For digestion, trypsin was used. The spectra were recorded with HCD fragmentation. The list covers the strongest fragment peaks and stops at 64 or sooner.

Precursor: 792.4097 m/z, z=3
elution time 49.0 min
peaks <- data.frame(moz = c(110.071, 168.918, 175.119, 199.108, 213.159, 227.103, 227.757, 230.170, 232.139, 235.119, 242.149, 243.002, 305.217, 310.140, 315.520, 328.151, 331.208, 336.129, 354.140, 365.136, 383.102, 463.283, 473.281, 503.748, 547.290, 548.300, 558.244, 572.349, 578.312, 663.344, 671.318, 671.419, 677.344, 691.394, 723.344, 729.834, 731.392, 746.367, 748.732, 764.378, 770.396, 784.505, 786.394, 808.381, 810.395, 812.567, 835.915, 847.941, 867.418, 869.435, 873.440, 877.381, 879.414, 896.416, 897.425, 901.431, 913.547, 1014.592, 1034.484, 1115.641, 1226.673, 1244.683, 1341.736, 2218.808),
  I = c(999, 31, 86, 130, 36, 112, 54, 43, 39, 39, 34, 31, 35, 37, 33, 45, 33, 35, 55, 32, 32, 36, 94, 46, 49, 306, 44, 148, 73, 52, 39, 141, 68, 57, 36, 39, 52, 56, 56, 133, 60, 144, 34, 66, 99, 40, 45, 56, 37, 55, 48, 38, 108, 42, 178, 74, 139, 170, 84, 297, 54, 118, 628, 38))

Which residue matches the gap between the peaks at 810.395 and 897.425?
The interval measures 87.030 and matches serine (S), residue mass 87.032.

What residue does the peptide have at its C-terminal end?
That is arginine (R).

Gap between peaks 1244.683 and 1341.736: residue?
For a gap of 97.053, the match is proline (P), with residue mass 97.053.

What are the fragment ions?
{"110.07": "imm. H", "175.12": "y1", "199.11": "internal PE-CO", "213.16": "internal LV", "227.10": "internal PE", "232.14": "y2", "235.12": "internal HP", "242.15": "internal LQ", "310.14": "internal PET-H2O", "328.15": "internal PET", "336.13": "internal ESH-H2O", "354.14": "internal ESH", "463.28": "b2", "473.28": "y4", "558.24": "internal PETTE", "572.35": "y5", "663.34": "b3-H2O", "671.42": "y6", "731.39": "y13-NH3^2", "784.51": "y7", "810.40": "b4", "847.94": "y15^2", "869.44": "a5", "879.41": "b5-H2O", "897.43": "b5", "913.55": "y8", "1014.59": "y9", "1034.48": "b6", "1115.64": "y10", "1226.67": "y11-H2O", "1244.68": "y11", "1341.74": "y12"}

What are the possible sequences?
#1 (+304.21)-GTW(+31.99)ESHPETTELVVLQGR (probable, 90%)

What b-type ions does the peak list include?
b2, b4, b5 and b6.

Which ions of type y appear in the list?
y1, y2, y4, y5, y6, y7, y8, y9, y10, y11, y12 and y15.

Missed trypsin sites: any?
There are none.

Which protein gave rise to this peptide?
Guanine nucleotide-binding protein-like 1 (GNL1, P36915), residues 528 to 545.